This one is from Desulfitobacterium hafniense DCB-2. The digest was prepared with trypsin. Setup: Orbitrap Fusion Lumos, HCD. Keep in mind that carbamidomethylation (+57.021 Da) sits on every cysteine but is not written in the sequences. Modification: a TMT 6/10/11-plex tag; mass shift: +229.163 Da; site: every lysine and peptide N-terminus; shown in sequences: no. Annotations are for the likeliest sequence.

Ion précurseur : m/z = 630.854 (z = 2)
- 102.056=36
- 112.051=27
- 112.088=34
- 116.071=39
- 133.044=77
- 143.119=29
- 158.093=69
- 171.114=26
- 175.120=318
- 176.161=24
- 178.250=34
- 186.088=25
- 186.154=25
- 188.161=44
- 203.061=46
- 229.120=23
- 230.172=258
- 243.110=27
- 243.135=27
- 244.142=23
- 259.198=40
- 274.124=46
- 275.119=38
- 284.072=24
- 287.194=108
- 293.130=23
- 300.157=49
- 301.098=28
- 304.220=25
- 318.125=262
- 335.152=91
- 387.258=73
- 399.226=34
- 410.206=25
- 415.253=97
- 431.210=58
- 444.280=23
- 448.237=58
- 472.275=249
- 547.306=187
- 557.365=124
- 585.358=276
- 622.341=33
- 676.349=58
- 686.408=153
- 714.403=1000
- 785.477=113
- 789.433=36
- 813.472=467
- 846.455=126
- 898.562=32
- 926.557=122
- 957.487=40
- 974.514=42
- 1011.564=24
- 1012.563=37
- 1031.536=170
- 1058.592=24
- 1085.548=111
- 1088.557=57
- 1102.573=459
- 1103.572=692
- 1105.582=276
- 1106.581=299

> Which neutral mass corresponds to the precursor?
It is 1259.693 Da, since (m/z − 1.00728) × 2 gives that value.

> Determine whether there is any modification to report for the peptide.
None.

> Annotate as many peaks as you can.
y1+ +R 175.120, y2+ +C 335.152, y3+ +I 448.237, y4+ +V 547.306, y5+ +E 676.349, y6+ +L 789.433, y7+ +G 846.455, y8+ +Q 974.514, b1+ +G 287.194, b2+ +Q 415.253, b3+ +G 472.275, b4+ +L 585.358, b5+ +E 714.403, b6+ +V 813.472, b7+ +I 926.557, y1-NH3+ 158.093, y2-NH3+ 318.125, y3-NH3+ 431.210, y8-NH3+ 957.487, a1+ 259.198, a2+ 387.258, a3+ 444.280, a4+ 557.365, a5+ 686.408, a6+ 785.477, a7+ 898.562, parent-NH3++ 622.341, internal-GL-CO 143.119, internal-GL 171.114, internal-QG 186.088, internal-EV 229.120, internal-LE 243.135, internal-IC 274.124, internal-GLE 300.157, internal-GLEV 399.226, imm. E 102.056, imm. R-NH3 112.088, imm. C(cam) 133.044, cleaved tag 230.172

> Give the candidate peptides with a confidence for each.
  GQGLEVICR	99%

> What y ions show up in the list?
y1, y2, y3, y4, y5, y6, y7 and y8.

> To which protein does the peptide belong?
phosphoribosylaminoimidazolesuccinocarboxamide synthase (Dhaf_0799, B8FWX6), residues 92 to 100.